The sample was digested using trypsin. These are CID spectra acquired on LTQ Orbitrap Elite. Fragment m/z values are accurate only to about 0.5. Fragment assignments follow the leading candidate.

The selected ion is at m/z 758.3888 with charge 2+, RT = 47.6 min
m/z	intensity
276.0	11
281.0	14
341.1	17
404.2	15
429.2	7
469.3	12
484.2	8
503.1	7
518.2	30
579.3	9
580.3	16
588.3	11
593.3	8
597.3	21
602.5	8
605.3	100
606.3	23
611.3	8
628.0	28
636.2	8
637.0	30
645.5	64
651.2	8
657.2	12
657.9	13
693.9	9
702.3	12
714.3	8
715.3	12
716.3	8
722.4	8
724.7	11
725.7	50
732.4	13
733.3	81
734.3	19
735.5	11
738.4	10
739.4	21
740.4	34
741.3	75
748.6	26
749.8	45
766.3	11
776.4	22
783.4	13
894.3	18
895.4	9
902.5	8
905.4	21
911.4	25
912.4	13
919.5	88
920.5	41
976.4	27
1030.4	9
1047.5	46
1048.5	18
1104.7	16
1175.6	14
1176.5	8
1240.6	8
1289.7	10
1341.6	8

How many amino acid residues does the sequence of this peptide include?
12 amino acid residues.

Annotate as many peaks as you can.
276.0 is y2, 341.1 is b3, 404.2 is y3, 469.3 is b4, 518.2 is y4, 579.3 is b5-H2O, 580.3 is b5-NH3, 588.3 is y9(2+) or y5-NH3, 597.3 is b5, 605.3 is y5, 606.3 is y5+i, 636.2 is y10-H2O(2+), 645.5 is y10(2+), 715.3 is y6-H2O, 733.3 is y6, 734.3 is y6+i, 749.8 is p-H2O(2+), 766.3 is b6-NH3, 783.4 is b6, 911.4 is b7, 912.4 is b7+i, 919.5 is y7, 920.5 is y7+i, 1047.5 is y8, 1048.5 is y8+i, 1175.6 is y9, 1176.5 is y9+i, 1240.6 is b10, 1289.7 is y10, 1341.6 is b11

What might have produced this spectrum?
LLNQQWQSNQTR
Match probability: 99%